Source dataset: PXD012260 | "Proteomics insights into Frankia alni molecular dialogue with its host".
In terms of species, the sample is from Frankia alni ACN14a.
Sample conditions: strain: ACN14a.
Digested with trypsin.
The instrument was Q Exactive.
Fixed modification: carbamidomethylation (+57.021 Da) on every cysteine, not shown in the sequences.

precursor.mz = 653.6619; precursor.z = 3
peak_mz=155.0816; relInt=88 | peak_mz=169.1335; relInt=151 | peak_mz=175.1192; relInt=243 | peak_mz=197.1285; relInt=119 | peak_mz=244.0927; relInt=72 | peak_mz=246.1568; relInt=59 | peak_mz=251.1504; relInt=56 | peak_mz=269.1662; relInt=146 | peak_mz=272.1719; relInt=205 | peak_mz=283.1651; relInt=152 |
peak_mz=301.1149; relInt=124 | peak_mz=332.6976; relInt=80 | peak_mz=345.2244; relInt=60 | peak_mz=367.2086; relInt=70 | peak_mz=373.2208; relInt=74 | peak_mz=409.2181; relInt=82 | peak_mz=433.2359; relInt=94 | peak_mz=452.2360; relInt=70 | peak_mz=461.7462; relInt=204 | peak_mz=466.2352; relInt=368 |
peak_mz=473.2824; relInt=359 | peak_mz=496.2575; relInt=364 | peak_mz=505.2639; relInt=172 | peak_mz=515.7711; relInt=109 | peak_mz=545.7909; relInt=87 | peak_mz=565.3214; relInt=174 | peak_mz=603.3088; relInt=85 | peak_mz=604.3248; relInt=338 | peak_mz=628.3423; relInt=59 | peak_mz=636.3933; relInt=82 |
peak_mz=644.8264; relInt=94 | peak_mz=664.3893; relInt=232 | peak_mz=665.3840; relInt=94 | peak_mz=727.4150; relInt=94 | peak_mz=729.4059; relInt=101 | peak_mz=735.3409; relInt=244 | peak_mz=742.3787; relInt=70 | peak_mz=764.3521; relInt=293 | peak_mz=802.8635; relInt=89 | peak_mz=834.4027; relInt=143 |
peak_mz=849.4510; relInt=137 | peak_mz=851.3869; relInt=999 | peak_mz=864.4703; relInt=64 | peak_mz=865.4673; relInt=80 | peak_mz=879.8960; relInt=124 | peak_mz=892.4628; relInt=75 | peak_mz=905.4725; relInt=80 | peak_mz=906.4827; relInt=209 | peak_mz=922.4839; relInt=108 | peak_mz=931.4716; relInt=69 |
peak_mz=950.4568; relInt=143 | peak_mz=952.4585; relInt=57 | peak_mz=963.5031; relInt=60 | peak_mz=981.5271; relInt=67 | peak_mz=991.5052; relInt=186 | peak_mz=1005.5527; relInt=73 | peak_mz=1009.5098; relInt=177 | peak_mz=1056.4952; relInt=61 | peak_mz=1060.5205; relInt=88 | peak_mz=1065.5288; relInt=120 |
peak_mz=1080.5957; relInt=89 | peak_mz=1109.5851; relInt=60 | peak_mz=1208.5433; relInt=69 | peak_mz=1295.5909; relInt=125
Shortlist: {"RGHTLVSGGGSVSCMGAVAR": "very strong, 99%"}
Molecular formula: C78H135N29O26S2 | Share of listed intensity explained: 59% | Cleavages seen: 14 of 19 | Organism: Frankia alni
Assigned peaks:
y1 175.12
y2 246.16
b5²⁺ 283.17
b6²⁺ 332.70
y3 345.22
b7-H2O²⁺ 367.21
internal-GHTL 409.22
b9²⁺ 433.24
b4 452.24
b10²⁺ 461.75
y5 473.28
b11-H2O²⁺ 496.26
b11²⁺ 505.26
b12-H2O²⁺ 545.79
b5 565.32
y6 604.32
a6 636.39
b6 664.39
b15-NH3²⁺ 735.34
y7 764.35
y8 851.39
b9 865.47
b10 922.48
y9 950.46
a11 981.53
b11-H2O 991.51
b11 1009.51
y13 1208.54
y14 1295.59